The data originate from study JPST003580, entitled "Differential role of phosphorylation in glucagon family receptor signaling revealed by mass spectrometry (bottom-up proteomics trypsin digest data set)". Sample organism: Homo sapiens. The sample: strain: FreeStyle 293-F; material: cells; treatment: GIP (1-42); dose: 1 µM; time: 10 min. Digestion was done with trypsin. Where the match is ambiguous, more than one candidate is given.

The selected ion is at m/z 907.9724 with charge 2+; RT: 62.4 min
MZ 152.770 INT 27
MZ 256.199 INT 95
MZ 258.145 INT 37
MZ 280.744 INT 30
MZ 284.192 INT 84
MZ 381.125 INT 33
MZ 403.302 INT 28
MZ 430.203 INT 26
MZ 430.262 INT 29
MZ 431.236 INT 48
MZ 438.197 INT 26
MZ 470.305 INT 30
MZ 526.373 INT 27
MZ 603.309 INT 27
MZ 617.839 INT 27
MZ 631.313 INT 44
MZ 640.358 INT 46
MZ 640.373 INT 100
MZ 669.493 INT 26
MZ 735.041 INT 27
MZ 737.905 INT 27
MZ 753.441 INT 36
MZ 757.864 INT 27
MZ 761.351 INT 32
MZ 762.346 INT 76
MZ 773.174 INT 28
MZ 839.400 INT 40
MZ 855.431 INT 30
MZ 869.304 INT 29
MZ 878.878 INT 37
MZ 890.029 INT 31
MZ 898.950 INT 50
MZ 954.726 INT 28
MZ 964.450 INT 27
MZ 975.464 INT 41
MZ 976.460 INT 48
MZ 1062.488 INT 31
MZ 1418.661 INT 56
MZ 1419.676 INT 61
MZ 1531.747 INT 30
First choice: [Carbamidomethyl]-LIINELSNVMEANAAR - more likely than not, 70%
Observed mass: 1813.930 Da
Annotated peaks:
- b5, 640.373
- a2, 256.199
- b2, 284.192
- y7, 762.346
- y13 M+1, 1419.676
- y13, 1418.661
- y9 M+1, 976.460
- y4, 431.236
- y6, 631.313
- y9, 975.464
- b6, 753.441
- y10, 1062.488
- y14, 1531.747
- y14-NH3^2, 757.864